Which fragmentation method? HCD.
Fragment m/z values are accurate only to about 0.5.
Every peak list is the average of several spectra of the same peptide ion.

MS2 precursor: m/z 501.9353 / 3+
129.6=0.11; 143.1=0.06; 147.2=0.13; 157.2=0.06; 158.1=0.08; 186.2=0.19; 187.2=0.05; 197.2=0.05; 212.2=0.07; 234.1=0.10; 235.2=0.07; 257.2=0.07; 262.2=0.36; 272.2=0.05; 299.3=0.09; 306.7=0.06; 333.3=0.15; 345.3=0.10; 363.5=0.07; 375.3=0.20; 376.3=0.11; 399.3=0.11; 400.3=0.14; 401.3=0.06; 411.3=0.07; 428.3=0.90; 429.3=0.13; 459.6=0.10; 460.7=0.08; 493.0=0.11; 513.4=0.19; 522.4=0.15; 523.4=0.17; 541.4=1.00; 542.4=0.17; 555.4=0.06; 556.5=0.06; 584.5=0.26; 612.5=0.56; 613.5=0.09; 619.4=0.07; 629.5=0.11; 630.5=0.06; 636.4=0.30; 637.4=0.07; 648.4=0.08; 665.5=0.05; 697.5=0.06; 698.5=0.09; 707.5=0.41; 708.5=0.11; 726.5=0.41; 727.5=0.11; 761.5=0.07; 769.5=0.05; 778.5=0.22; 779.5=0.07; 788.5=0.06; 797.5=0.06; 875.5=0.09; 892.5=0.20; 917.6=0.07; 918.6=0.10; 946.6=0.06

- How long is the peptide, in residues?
  It has 14 residues.

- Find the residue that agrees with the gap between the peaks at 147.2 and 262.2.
  Observed difference: 115.0. Matching residue: aspartate (D). Residue mass: 115.0.

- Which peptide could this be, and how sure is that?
    RAAELANAANFIDK [near certain]

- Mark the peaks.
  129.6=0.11 [?]; 143.1=0.06 [?]; 147.2=0.13 [y1]; 157.2=0.06 [?]; 158.1=0.08 [?]; 186.2=0.19 [?]; 187.2=0.05 [?]; 197.2=0.05 [?]; 212.2=0.07 [?]; 234.1=0.10 [?]; 235.2=0.07 [?]; 257.2=0.07 [?]; 262.2=0.36 [y2]; 272.2=0.05 [?]; 299.3=0.09 [b3]; 306.7=0.06 [b6 2+]; 333.3=0.15 [?]; 345.3=0.10 [?]; 363.5=0.07 [?]; 375.3=0.20 [y3]; 376.3=0.11 [?]; 399.3=0.11 [b8 2+]; 400.3=0.14 [a4]; 401.3=0.06 [?]; 411.3=0.07 [b4-NH3]; 428.3=0.90 [b4]; 429.3=0.13 [b4 13C]; 459.6=0.10 [?]; 460.7=0.08 [?]; 493.0=0.11 [?]; 513.4=0.19 [a5]; 522.4=0.15 [y4]; 523.4=0.17 [b5-H2O]; 541.4=1.00 [b5]; 542.4=0.17 [b5 13C]; 555.4=0.06 [?]; 556.5=0.06 [?]; 584.5=0.26 [a6]; 612.5=0.56 [b6]; 613.5=0.09 [b6 13C]; 619.4=0.07 [y5-NH3]; 629.5=0.11 [?]; 630.5=0.06 [?]; 636.4=0.30 [y5]; 637.4=0.07 [y5 13C]; 648.4=0.08 [?]; 665.5=0.05 [y13-H2O 2+]; 697.5=0.06 [?]; 698.5=0.09 [?]; 707.5=0.41 [y6]; 708.5=0.11 [y6 13C]; 726.5=0.41 [b7]; 727.5=0.11 [b7 13C]; 761.5=0.07 [y7-NH3]; 769.5=0.05 [?]; 778.5=0.22 [y7]; 779.5=0.07 [?]; 788.5=0.06 [?]; 797.5=0.06 [b8]; 875.5=0.09 [y8-NH3]; 892.5=0.20 [y8]; 917.6=0.07 [?]; 918.6=0.10 [?]; 946.6=0.06 [y9-NH3]

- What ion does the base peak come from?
  m/z 541.4 is assigned as b5, that is, the first 5 residues (RAAEL), charge 1+.

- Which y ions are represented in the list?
  y1, y2, y3, y4, y5, y6, y7 and y8.